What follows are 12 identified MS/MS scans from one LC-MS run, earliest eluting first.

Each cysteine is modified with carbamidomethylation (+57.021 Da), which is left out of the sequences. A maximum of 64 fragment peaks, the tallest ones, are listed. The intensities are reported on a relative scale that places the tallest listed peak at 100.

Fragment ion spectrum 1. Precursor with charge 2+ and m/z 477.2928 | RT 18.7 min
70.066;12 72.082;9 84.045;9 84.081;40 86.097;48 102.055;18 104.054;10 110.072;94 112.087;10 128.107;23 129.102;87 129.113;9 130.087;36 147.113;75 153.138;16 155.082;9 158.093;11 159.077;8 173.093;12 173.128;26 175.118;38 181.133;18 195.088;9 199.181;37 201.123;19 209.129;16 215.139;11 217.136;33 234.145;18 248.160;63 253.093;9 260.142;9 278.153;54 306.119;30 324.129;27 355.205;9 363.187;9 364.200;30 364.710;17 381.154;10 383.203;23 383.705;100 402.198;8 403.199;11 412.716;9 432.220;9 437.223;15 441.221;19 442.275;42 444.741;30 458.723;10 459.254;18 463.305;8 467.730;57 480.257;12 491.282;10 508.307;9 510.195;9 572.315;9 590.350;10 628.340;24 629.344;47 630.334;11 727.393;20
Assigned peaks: y1 = 147.113, y2 = 248.160, y3 = 363.187, y4 = 491.282, y5 = 590.350, b4 = 463.305, y1-18 = 129.102, y1-17 = 130.087, y6-18(2+) = 355.205, a2 = 199.181, internal-HVKD = 480.257, Imm-V = 72.082, Imm-K-17 = 84.081, Imm-L/I = 86.097, Imm-H = 110.072
Peptide call: LIHVKDTK (almost certain)
PTMs: none
Theoretical neutral mass: 952.5706 Da
Error: +0.5 ppm
Likely also present: ADHGEPIGR, charge 2, m/z 476.24; its peaks: y1 = 175.118, b3 = 324.129, b4 = 381.154, y4 = 442.275, b5 = 510.195, y6 = 628.340

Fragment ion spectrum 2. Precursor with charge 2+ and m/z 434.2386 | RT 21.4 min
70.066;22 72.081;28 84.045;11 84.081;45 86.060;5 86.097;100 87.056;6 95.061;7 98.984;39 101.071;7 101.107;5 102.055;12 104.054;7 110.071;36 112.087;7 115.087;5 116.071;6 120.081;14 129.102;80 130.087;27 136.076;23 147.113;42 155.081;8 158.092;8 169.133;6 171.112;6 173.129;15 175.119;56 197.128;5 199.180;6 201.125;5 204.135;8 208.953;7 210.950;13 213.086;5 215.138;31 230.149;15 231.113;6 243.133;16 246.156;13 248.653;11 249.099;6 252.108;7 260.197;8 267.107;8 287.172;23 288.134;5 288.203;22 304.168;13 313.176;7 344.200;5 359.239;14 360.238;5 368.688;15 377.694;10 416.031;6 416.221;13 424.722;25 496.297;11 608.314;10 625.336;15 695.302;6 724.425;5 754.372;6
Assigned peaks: y1 = 175.119, y2 = 246.156, y3 = 359.239, y4 = 496.297, y4(2+) = 248.653, y5 = 625.336, y5(2+) = 313.176, y6 = 754.372, y6(2+) = 377.694, b2 = 243.133, y1-17 = 158.092, y5-17 = 608.314, y5-18(2+) = 304.168, y6-18(2+) = 368.688, a2 = 215.138, Imm-E-18 = 84.045, Imm-L/I = 86.097, Imm-E = 102.055, Imm-H = 110.071, Imm-R-17 = 112.087
Peptide call: IEEHLAR (almost certain)
PTMs: none
Theoretical neutral mass: 866.4610 Da
Error: +1.9 ppm
Source protein: Nitric oxide synthase, inducible (Nos2, P29477)

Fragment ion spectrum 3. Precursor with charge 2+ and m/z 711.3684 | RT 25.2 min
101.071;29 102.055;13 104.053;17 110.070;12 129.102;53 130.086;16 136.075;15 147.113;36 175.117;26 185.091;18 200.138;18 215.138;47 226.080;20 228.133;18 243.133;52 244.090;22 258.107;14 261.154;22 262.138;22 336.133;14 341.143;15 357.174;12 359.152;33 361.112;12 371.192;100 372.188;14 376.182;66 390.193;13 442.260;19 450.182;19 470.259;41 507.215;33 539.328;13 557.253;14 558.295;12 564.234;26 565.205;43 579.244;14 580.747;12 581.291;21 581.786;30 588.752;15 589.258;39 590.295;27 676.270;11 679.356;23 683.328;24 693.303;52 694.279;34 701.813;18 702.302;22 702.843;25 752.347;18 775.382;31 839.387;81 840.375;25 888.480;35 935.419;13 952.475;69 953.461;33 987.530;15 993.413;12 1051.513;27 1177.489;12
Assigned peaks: y1 = 147.113, y2 = 261.154, y3 = 390.193, y6 = 752.347, y7 = 839.387, y8 = 952.475, y10(2+) = 590.295, b2 = 243.133, b3 = 371.192, b4 = 470.259, b10(2+) = 581.291, y1-18 = 129.102, y1-17 = 130.086, y3-18 = 372.188, y10-17(2+) = 581.786, a2 = 215.138, a4 = 442.260, parent-17(2+) = 702.843, internal-EQV = 357.174, Imm-Q = 101.071, Imm-E = 102.055, Imm-M = 104.053
Peptide call: LEQVLSSM(+15.99)KENK (almost certain)
PTMs: oxidation on M8
Theoretical neutral mass: 1420.7232 Da
Error: -0.7 ppm
Source protein: Isocitrate dehydrogenase [NAD] subunit, mitochondrial (Idh3b, Q91VA7)

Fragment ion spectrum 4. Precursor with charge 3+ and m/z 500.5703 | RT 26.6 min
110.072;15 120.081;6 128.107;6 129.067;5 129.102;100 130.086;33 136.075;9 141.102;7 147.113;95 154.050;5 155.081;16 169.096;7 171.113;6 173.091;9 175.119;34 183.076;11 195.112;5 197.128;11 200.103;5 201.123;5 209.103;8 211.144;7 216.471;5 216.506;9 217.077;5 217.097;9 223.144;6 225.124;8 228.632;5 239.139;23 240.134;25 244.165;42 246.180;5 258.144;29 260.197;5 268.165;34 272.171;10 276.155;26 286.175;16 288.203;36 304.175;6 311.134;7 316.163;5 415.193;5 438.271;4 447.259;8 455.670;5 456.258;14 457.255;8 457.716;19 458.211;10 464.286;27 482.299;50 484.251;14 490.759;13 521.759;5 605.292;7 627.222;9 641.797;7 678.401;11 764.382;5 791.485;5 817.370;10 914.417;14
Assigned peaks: y1 = 175.119, y2 = 288.203, y5 = 605.292, y7 = 817.370, y8 = 914.417, y8(2+) = 457.716, y9(2+) = 521.759, y11-17(2+) = 641.797, b2-18 = 183.076, b3-18 = 311.134, a2 = 173.091
Peptide call: EAQEKPPDDSDLR (almost certain)
PTMs: none
Theoretical neutral mass: 1498.6900 Da
Error: -0.6 ppm
Source protein: Rho GTPase-activating protein 18 (Arhgap18, Q8K0Q5)

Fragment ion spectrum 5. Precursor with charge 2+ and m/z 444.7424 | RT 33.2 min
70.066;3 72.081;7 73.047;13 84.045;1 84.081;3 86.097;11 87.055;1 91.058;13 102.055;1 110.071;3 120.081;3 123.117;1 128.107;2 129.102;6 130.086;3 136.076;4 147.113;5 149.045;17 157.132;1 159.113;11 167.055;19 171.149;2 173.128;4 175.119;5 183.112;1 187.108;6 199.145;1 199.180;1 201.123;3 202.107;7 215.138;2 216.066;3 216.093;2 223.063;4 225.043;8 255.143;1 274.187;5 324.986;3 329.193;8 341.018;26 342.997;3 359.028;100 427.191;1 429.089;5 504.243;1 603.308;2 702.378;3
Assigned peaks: y1 = 175.119, y2 = 274.187, y4 = 504.243, y5 = 603.308, y6 = 702.378, b2 = 187.108, a2 = 159.113, Imm-V = 72.081
Peptide call: SVVVDDVR (highly likely)
PTMs: none
Theoretical neutral mass: 887.4712 Da
Error: -1.1 ppm
Source protein: 5-oxoprolinase (Oplah, Q8K010)

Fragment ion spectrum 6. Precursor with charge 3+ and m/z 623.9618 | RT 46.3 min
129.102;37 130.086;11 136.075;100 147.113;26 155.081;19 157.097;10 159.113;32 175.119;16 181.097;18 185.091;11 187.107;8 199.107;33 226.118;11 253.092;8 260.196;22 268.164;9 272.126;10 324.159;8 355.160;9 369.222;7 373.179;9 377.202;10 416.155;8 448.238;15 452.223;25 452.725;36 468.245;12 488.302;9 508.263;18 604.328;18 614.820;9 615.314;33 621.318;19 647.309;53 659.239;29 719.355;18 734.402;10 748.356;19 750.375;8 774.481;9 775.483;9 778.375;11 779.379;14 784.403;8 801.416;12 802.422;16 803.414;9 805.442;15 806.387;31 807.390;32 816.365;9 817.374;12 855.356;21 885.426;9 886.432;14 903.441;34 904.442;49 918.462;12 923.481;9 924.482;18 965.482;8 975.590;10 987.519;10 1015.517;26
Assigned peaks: y1 = 175.119, y6 = 647.309, y6(2+) = 324.159, y7 = 748.356, y9 = 918.462, y10 = 1015.517, y10(2+) = 508.263, b2 = 253.092, b3 = 416.155, b5 = 659.239, b7 = 855.356, y14-17(2+) = 719.355, internal-PGI = 268.164, internal-PSS = 272.126, Imm-Y = 136.075
Peptide call: DHYQDPVPGITPSSSNR (almost certain)
PTMs: none
Theoretical neutral mass: 1868.8653 Da
Error: -0.9 ppm

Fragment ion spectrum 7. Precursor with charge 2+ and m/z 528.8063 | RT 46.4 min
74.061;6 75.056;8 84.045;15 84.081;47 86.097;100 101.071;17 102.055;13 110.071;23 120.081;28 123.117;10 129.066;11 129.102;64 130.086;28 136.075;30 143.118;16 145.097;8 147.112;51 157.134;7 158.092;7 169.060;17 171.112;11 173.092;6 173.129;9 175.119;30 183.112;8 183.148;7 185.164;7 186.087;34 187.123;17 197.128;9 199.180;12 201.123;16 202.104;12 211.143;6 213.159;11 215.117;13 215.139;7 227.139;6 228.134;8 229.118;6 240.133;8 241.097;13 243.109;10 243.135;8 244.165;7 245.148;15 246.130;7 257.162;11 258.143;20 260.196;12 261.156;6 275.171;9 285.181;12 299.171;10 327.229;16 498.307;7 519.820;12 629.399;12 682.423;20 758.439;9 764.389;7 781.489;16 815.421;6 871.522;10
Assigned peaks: y1 = 147.112, y2 = 260.196, y5 = 629.399, y6 = 758.439, y7 = 871.522, b2 = 186.087, b3 = 299.171, y1-18 = 129.102, y1-17 = 130.086, b2-17 = 169.060, a2 = 158.092, Imm-E-18 = 84.045, Imm-K-17 = 84.081, Imm-L/I = 86.097, Imm-Q = 101.071, Imm-E = 102.055
Peptide call: GQLELQQLK (almost certain)
PTMs: none
Theoretical neutral mass: 1055.5975 Da
Error: +0.5 ppm
Source protein: Breast cancer anti-estrogen resistance protein 1 (Bcar1, Q61140)

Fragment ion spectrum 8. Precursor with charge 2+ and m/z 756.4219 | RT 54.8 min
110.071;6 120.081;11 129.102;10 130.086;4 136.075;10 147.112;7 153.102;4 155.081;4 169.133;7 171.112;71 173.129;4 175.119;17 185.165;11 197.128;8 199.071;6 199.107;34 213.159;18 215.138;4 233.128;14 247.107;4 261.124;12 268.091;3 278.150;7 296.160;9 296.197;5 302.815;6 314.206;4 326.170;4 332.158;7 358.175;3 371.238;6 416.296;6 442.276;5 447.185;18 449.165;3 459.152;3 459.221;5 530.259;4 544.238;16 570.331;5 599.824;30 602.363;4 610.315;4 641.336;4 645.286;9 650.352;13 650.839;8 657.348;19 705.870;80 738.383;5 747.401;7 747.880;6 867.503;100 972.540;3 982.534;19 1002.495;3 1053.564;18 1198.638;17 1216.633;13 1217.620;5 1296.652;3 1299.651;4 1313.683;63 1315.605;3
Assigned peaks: y1 = 175.119, y3 = 416.296, y5 = 602.363, y8 = 972.540, y10 = 1198.638, y10(2+) = 599.824, y11(2+) = 650.352, b2 = 213.159, b3 = 314.206, y11-18(2+) = 641.336, b3-18 = 296.197, a2 = 185.165
Peptide call: VLTPEEQLADKLR (almost certain)
PTMs: none
Theoretical neutral mass: 1510.8355 Da
Error: -4.1 ppm
Likely also present: TPPYADPSLQAPVR, charge 2, m/z 756.40; its peaks: b2 = 199.107, b3 = 296.160, y3 = 371.238, y4 = 442.276, b4 = 459.221, b5 = 530.259, y5 = 570.331, b6 = 645.286, y8 = 867.503, y9 = 982.534, y10 = 1053.564, y11 = 1216.633, y12 = 1313.683

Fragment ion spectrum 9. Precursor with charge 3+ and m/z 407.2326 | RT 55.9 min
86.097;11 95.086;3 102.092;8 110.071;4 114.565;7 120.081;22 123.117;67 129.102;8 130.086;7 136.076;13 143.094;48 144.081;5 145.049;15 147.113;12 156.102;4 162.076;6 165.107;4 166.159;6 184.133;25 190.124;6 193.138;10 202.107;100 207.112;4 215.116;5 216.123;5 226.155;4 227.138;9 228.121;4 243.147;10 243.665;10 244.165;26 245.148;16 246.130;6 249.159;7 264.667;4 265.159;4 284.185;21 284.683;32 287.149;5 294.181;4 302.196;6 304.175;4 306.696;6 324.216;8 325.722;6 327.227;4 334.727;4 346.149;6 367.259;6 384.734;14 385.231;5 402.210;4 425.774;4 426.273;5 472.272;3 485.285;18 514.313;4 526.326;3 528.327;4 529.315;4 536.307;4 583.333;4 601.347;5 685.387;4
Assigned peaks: y1 = 147.113, y2 = 244.165, y4 = 472.272, b2 = 304.175, b4 = 514.313, b5 = 601.347, y1-18 = 129.102, y1-17 = 130.086, y2-18 = 226.155, y2-17 = 227.138, b2-17 = 287.149, b2-17(2+) = 144.081, b5-18 = 583.333, Imm-L/I = 86.097, Imm-F = 120.081
Peptide call: FRPLSFEVPK (highly likely)
PTMs: none
Theoretical neutral mass: 1218.6761 Da
Error: -0.1 ppm

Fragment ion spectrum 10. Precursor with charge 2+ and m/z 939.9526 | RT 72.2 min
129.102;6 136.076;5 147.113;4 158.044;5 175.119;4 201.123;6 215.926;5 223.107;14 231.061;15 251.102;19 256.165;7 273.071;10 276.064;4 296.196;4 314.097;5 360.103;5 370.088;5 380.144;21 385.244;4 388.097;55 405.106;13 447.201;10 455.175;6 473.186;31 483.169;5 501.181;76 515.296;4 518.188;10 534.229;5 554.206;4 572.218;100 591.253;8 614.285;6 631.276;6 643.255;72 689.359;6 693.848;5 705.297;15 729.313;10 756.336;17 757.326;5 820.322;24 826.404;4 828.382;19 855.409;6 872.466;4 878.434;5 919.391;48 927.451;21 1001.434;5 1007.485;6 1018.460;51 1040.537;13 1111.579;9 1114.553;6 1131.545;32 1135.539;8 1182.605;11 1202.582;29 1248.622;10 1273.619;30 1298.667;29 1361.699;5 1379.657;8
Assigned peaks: y1 = 147.113, y7 = 878.434, y8 = 1007.485, y9 = 1135.539, y10 = 1248.622, y11 = 1361.699, b2 = 276.064, b3 = 405.106, b4 = 518.188, b5 = 631.276, y1-18 = 129.102
Peptide call: DCELLLQECIQQTTK (highly likely)
PTMs: only the fixed ones
Theoretical neutral mass: 1877.8863 Da
Error: +2.3 ppm
Source protein: SEC14-like protein 2 (Sec14l2, Q99J08)

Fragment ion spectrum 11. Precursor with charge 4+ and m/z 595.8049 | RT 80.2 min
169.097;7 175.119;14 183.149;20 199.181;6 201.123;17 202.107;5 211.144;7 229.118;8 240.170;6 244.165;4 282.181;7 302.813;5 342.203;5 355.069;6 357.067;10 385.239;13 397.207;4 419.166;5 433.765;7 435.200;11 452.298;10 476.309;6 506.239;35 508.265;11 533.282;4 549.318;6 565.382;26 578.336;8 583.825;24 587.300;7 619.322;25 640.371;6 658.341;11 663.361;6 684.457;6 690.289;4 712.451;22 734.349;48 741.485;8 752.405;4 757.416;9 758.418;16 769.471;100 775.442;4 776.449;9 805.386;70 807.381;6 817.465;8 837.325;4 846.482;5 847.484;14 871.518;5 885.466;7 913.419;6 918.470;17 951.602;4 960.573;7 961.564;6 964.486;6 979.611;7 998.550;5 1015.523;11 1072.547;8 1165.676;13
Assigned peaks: y1 = 175.119, y4 = 587.300, y5 = 658.341, y6 = 757.416, y7 = 885.466, y8 = 998.550, y10(2+) = 583.825, y11(2+) = 640.371, b6-18 = 690.289, b7-18 = 837.325, b7-18(2+) = 419.166
Peptide call: EMKGDFM(+15.99)FVIPALQVAHFQR (highly likely)
PTMs: oxidation on M7
Theoretical neutral mass: 2379.1868 Da
Error: +1.6 ppm
Source protein: Pyrethroid hydrolase Ces2e (Ces2e, Q8BK48)
Likely also present: RPVVLFGPIADIAMER, charge 3, m/z 595.33; its peaks: y3 = 435.200, b4 = 452.298, y4 = 506.239, b5 = 565.382, y5 = 619.322, b6 = 712.451, y6 = 734.349, b7 = 769.471, y7 = 805.386, y8 = 918.470, b9 = 979.611, y9 = 1015.523, y10 = 1072.547, b11 = 1165.676

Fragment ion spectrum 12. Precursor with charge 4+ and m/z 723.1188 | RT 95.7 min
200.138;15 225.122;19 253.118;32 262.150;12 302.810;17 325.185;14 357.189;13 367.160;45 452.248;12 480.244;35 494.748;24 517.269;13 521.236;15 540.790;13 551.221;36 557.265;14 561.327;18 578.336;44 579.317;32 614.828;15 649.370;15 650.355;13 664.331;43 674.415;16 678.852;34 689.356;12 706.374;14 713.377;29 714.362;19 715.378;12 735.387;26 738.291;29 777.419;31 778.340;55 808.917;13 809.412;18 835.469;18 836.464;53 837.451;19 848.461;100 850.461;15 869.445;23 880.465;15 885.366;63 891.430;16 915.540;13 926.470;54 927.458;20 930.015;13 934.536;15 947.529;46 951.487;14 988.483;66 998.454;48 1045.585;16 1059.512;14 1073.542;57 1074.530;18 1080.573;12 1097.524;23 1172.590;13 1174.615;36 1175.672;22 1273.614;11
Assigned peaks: y2 = 262.150, y4 = 551.221, y6 = 778.340, y7 = 891.430, y8 = 988.483, y8(2+) = 494.748, y9 = 1059.512, y11 = 1273.614, b8 = 836.464, b10 = 1080.573, b10(2+) = 540.790, b12(2+) = 678.852, b13(2+) = 735.387, b14(2+) = 808.917, b17(2+) = 951.487, internal-PLN = 325.185, internal-PFFE = 521.236, b14(2+) iso1 = 809.412
Peptide call: KIHESAGLPFFEIFVDAPLNICESR (highly likely)
PTMs: only the fixed ones
Theoretical neutral mass: 2888.4531 Da
Error: -2.4 ppm
Likely also present: ADHGDEIFLVFGYQFGNIK, charge 3, m/z 724.03; its peaks: y7 = 869.445, b8 = 885.366, y8 = 926.470, b9 = 998.454, y9 = 1073.542, b10 = 1097.524

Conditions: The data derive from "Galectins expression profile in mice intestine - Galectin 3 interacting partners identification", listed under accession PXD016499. Derived from Mus musculus. Jejunum enterocyte lysates (Triton X-100/NP40); lactose-agarose pull-down with on-bead trypsin/LysC digestion, or Gal3-His Ni-NTA pull-down, SDS-PAGE band, in-gel digestion, StageTip desalting; nanoLC-MS/MS on Q Exactive HF-X or Orbitrap Fusion. Proteins were proteolysed with trypsin. The spectra were recorded with HCD fragmentation.